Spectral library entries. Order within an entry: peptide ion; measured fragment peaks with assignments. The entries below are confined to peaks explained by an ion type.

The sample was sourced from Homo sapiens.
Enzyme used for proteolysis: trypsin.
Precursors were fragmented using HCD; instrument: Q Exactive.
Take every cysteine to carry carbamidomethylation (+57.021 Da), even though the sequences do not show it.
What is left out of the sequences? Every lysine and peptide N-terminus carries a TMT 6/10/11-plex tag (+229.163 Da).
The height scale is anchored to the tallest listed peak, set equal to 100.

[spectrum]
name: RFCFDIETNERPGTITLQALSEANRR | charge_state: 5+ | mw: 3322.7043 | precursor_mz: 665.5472
| m/z | RelativeIntensity | label |
| ---: | ---: | ---: |
| 478.236 | 100 | b5++ |
| 230.170 | 77 | whole tag |
| 120.081 | 49 | immonium F |
| 175.119 | 48 | y1 |
| 813.949 | 42 | y15++ |
| 715.349 | 35 | y6-NH3 |
| 723.030 | 33 | b16+++ |
| 709.715 | 26 | y19+++ |
| 599.298 | 25 | b7++ |
| 676.339 | 24 | b3-NH3 |
| 215.139 | 21 | internal TI |
| 790.419 | 20 | y21+++ |
| 689.349 | 18 | b15+++ |
| 938.439 | 17 | b5-NH3 |
| 258.654 | 16 | y4++ |
| 187.144 | 16 | internal TI-CO |
| 651.989 | 16 | b14+++ iso1 |
| 566.615 | 15 | b11+++ |
| 803.413 | 15 | b18+++ |
| 899.474 | 14 | y8-NH3 |
| 534.780 | 13 | b6++ |
| 1084.550 | 13 | b16++ iso1 |
| 828.763 | 13 | y22+++ |
| 714.366 | 13 | y6-H2O |
| 955.469 | 12 | b5 |
| 732.376 | 12 | y6 |
| 651.655 | 12 | b14+++ |
| 629.847 | 11 | y11++ |
| 752.729 | 10 | y20+++ |
| 640.820 | 10 | b8-H2O++ |
| 155.081 | 7 | internal PG |
| 1084.047 | 6 | b16++ |
| 828.432 | 6 | y7-NH3 |
| 771.364 | 6 | b10++ |
| 201.123 | 6 | internal LS |
| 133.043 | 6 | immonium C(cam) |
| 499.273 | 6 | y4-NH3 |
| 533.339 | 6 | b2 |
| 595.001 | 6 | y16+++ |
| 1075.538 | 6 | b16-NH3++ |
| 765.426 | 5 | y14++ |
| 217.082 | 5 | internal SE |
| 736.914 | 5 | y13++ |
| 423.233 | 5 | y7++ |
Probability correct: 99%

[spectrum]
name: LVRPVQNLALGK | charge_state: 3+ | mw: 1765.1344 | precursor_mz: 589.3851
| m/z | RelativeIntensity | label |
| ---: | ---: | ---: |
| 230.170 | 100 | whole tag |
| 376.276 | 58 | y1 |
| 433.297 | 55 | y2 |
| 546.381 | 49 | y3 |
| 617.419 | 47 | y4 |
| 581.398 | 38 | b3-NH3 |
| 518.828 | 34 | b7++ |
| 610.887 | 26 | b9++ |
| 575.369 | 24 | b8++ |
| 777.518 | 17 | b5-NH3 |
| 343.254 | 16 | b1 |
| 339.729 | 13 | b4-NH3++ |
| 315.259 | 11 | a1 |
| 1036.643 | 11 | b7 |
| 583.712 | 10 | precursor-NH3+++ |
| 442.323 | 10 | b2 |
| 1192.773 | 10 | a9 |
| 844.545 | 10 | y6 |
| 730.502 | 9 | y5 |
| 461.807 | 9 | b6++ |
| 1121.734 | 8 | a8 |
| 667.430 | 8 | b10++ |
| 453.293 | 8 | b6-NH3++ |
| 510.314 | 8 | b7-NH3++ |
| 1019.619 | 7 | b7-NH3 |
| 389.261 | 4 | b5-NH3++ |
| 1221.773 | 4 | b9 iso1 |
| 1220.773 | 4 | b9 |
| 1149.736 | 4 | b8 |
| 1168.726 | 4 | y9 |
| 325.187 | 3 | internal PVQ |
| 299.716 | 3 | b3++ |
| 905.577 | 3 | b6-NH3 |
| 712.450 | 3 | y11++ |
| 243.108 | 3 | internal QN |
Probability correct: 99%